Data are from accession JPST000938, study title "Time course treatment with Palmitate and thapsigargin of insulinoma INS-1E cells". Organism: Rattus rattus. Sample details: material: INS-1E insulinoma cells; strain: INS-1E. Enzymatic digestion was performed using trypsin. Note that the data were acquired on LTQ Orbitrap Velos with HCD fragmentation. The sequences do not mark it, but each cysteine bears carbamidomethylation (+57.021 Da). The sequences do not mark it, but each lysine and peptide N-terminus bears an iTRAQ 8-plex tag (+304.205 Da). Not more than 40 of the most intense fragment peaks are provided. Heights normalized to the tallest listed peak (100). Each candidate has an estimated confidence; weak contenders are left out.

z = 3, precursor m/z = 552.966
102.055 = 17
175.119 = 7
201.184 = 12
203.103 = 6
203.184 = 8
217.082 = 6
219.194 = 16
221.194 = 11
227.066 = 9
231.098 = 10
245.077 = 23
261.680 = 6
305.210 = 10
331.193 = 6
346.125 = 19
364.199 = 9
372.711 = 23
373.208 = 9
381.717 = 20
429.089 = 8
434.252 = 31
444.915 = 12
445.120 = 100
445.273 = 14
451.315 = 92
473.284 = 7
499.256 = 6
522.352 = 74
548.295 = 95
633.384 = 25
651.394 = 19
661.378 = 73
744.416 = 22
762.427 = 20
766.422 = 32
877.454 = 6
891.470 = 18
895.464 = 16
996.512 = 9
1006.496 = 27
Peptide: ENITEDEAK, probability 99%
PTMs: only the fixed ones
Elemental formula: C56[13C]14H117N17[15N]2O26
Share of listed intensity explained: 71%
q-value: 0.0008
Protein match: BRO1 domain-containing protein BROX (Brox, Q4V8K5)
Protein positions: 133-141
Measured neutral mass: 1655.876 Da
Order taken from the database: none
Identified fragments: b2+ = 548.295, y1+ = 451.315, y2+ = 522.352, b3+ = 661.378, y4+ = 766.422, b1+ = 434.252, b6+ = 1006.496, a3+ = 633.384, internal ED = 245.077, b4-H2O+ = 744.416, b4+ = 762.427, y3+ = 651.394, internal TED = 346.125, b5+ = 891.470, immonium E = 102.055, y5+ = 895.464, internal TE = 231.098, whole tag = 305.210, y6+ = 996.512, internal ED-H2O = 227.066, y5-H2O+ = 877.454, internal ED-CO = 217.082, internal TE-CO = 203.103, y2++ = 261.680